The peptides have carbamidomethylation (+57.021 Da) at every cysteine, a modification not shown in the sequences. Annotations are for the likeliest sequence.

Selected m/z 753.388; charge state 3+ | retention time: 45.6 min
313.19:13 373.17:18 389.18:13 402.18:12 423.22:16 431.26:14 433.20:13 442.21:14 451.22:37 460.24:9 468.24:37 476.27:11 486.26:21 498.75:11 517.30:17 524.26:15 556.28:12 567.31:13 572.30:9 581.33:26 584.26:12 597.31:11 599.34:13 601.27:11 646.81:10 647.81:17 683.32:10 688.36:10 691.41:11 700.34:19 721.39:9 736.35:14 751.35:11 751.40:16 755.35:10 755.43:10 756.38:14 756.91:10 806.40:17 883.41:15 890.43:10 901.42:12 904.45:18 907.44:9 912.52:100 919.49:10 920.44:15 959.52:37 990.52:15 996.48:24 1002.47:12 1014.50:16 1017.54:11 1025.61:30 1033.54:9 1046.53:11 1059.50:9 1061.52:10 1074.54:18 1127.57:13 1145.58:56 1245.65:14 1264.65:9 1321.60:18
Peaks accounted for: 402.18 b4, 517.30 y5, 584.26 b6-NH3, 601.27 b6, 683.32 b7-NH3, 700.34 b7, 883.41 b9-H2O, 901.42 b9, 959.52 y10, 996.48 b10-H2O, 1014.50 b10, 1074.54 y11, 1127.57 y12-H2O, 1145.58 y12
Candidate: QAAMQAVNSLVADGGTNIAEGLK
Confidence in the match: strong
Modified residues: none; Theoretical neutral mass: 2257.1372 Da; Matched intensity: 25%; Backbone bonds with an ion: 9 of 22

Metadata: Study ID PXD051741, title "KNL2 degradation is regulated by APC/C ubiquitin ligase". The sample comes from Arabidopsis thaliana. Experimental condition: extract: IgG bead affinity purification, in-gel tryptic digest. Proteins were proteolysed with trypsin. Mass spectrometer: maXis.